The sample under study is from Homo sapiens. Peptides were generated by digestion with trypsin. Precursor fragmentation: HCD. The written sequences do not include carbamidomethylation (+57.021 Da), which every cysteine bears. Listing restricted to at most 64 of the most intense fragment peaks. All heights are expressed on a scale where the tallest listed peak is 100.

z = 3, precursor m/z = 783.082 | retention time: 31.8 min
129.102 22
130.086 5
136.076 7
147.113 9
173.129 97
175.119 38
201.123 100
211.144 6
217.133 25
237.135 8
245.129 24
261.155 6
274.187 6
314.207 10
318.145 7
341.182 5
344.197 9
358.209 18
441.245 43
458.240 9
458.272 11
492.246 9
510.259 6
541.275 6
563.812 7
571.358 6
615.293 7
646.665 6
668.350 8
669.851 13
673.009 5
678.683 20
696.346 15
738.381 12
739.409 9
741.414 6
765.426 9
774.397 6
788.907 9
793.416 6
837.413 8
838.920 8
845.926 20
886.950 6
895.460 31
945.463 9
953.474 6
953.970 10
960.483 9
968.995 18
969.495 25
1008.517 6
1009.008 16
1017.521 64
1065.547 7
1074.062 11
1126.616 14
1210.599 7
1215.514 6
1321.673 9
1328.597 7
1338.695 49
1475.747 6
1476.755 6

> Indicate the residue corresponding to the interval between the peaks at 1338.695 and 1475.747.
The interval measures 137.052 and matches histidine (H), residue mass 137.059.

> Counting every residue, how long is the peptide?
20 residues long.

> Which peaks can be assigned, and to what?
201.123  b2
173.129  a2
1017.521  y17 2+
1338.695  y11
895.460  y15 2+
969.495  y16 2+ iso1
217.133  internal PF-CO
245.129  internal PF
129.102  y1-H2O
845.926  y14 2+
678.683  y17 3+
968.995  y16 2+
358.209  y3
1009.008  y17-NH3 2+
696.346  internal PFVNTH
1126.616  y9
669.851  y11 2+
738.381  y12 2+
1074.062  y18 2+
314.207  b3
960.483  y16-NH3 2+
788.907  y13 2+
344.197  internal PFV
147.113  y1
458.240  internal PFVN
1321.673  y11-NH3
837.413  y14-NH3 2+
615.293  y5
1065.547  y18-NH3 2+
563.812  y9 2+
1476.755  y12 iso1
211.144  internal LP
1008.517  y17-H2O 2+
1475.747  y12
886.950  y15-NH3 2+
261.155  y2
130.086  y1-NH3
341.182  y3-NH3

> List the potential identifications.
TVLPFVNTHPDKLRNPCPNK (secure)